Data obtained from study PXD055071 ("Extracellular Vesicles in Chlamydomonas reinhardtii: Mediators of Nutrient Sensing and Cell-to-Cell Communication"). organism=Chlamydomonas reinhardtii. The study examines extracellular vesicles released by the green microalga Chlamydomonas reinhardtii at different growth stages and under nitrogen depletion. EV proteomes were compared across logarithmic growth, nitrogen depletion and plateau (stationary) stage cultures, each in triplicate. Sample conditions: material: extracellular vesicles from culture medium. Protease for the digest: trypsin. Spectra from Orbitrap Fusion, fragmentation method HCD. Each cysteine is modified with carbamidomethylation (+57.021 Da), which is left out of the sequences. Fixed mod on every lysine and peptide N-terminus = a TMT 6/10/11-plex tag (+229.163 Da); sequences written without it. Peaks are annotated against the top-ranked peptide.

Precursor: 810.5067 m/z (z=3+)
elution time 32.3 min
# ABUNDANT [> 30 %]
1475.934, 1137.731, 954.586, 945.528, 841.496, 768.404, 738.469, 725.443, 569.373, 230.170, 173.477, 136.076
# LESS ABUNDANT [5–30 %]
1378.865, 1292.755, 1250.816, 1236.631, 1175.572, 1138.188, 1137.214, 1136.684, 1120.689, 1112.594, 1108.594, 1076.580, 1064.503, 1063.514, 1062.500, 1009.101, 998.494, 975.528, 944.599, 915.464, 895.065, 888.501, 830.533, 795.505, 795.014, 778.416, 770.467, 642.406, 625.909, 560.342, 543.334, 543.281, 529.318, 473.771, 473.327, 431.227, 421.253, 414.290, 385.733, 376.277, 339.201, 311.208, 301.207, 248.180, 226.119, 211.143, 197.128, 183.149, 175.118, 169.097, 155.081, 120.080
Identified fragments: 155.08 (internal PG), 169.10 (internal PA), 183.15 (internal LP-CO), 211.14 (internal LP), 226.12 (internal PGA), 230.17 (whole tag), 301.21 (b1), 339.20 (internal ALPG), 376.28 (y1), 414.29 (b2), 473.33 (y2), 543.33 (b3), 569.37 (y8^2), 625.91 (y9^2), 642.41 (b4), 738.47 (y12^2), 770.47 (b5), 795.01 (y13^2), 830.53 (y14^2), 841.50 (b6), 954.59 (b7), 1120.69 (y8-NH3), 1137.73 (y8), 1250.82 (y9), 1292.76 (b11), 1378.87 (y11), 1475.93 (y12)
Peptide matches: {"ALEVQALPGALPAQLVRPK": "confident, 99%"}
Mods: only the fixed ones
Error: +1.9 ppm
Explained intensity: 55%
Backbone bonds with an ion: 12 of 18
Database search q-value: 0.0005
Taxon: Chlamydomonas reinhardtii
Precursor neutral mass: 2428.498 Da